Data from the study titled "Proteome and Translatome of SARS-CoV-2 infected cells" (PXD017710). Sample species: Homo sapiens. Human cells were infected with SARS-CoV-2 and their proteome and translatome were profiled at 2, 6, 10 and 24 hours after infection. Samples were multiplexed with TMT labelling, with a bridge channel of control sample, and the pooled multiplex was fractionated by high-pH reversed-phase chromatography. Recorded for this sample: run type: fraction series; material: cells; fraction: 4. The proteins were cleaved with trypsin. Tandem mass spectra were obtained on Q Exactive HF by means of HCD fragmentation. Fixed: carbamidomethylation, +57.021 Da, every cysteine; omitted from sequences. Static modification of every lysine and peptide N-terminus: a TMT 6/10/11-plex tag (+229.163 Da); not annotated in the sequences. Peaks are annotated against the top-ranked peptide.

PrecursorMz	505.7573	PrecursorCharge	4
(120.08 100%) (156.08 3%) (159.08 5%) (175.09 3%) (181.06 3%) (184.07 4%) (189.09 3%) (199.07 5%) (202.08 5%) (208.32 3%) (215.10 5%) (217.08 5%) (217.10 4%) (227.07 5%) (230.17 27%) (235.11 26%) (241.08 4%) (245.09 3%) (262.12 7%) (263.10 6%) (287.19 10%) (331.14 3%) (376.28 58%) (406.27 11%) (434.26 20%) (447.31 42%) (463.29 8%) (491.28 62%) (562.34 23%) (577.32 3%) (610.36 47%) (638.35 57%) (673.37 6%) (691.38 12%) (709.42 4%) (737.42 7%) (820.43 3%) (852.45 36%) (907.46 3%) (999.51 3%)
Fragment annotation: y_1 +K 376.28, y_2 +A 447.31, y_3 +D 562.34, y_4 +E 691.38, y_5 +E 820.43, y_6 +S 907.46, b_1 +G 287.19, b_2 +F 434.26, b_3 +G 491.28, b_4 +F 638.35, b_5 +V 737.42, b_6 +D 852.45, b_7 +F 999.51, y_4-H2O 673.37, a_2 406.27, a_3 463.29, a_4 610.36, a_5 709.42, internal NS-H2O 184.07, internal SE-CO 189.09, internal SE-H2O 199.07, internal NS 202.08, internal VD 215.10, internal SE 217.08, internal DF-CO 235.11, internal FN 262.12, internal DF 263.10, imm F 120.08, intact tag 230.17
Rank 1: GFGFVDFNSEEDAK (confident)
Calculated monoisotopic mass: 2018.9991 Da; Precursor error: +0.5 ppm; Cleavages seen: 13 of 13; Protein's organism: Homo sapiens